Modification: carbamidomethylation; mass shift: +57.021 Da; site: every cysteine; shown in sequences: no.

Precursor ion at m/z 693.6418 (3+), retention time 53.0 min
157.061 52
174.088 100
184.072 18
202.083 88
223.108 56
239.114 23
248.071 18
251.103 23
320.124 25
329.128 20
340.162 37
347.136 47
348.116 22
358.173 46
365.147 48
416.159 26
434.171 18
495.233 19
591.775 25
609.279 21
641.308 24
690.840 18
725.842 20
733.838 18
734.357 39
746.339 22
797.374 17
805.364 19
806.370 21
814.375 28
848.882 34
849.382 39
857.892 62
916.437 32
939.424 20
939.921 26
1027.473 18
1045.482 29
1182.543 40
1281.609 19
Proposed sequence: NSYSCSVVHEGLHNHHTT
P(correct): 99%
Modified residues: only the fixed ones
Precursor error: +0.5 ppm
Share of listed intensity explained: 86%
Bonds covered: 13 of 17
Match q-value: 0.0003
Order not shown by the fragments: N1-S2, G11-L12, H16-T18
Annotated peaks: [(174.088, "a2"), (184.072, "b2-H2O"), (202.083, "b2"), (223.108, "internal SY-CO"), (239.114, "y4-H2O^2"), (248.071, "internal SC"), (251.103, "internal SY"), (340.162, "y3-H2O"), (347.136, "b3-H2O"), (348.116, "b3-NH3"), (358.173, "y3"), (365.147, "b3"), (434.171, "b4-H2O"), (495.233, "y4"), (591.775, "y10^2"), (609.279, "y5"), (641.308, "y11^2"), (690.840, "y12^2"), (725.842, "y13-NH3^2"), (734.357, "y13^2"), (746.339, "y6"), (805.364, "y14-H2O^2"), (814.375, "y14^2"), (848.882, "y15-H2O^2"), (849.382, "y15-NH3^2"), (857.892, "y15^2"), (916.437, "y8"), (939.424, "y16^2"), (939.921, "y16^2 13C"), (1027.473, "y9-H2O"), (1045.482, "y9"), (1182.543, "y10"), (1281.609, "y11")]

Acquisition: Digested with trypsin. MS instrument: Q Exactive HF | fragmentation: HCD.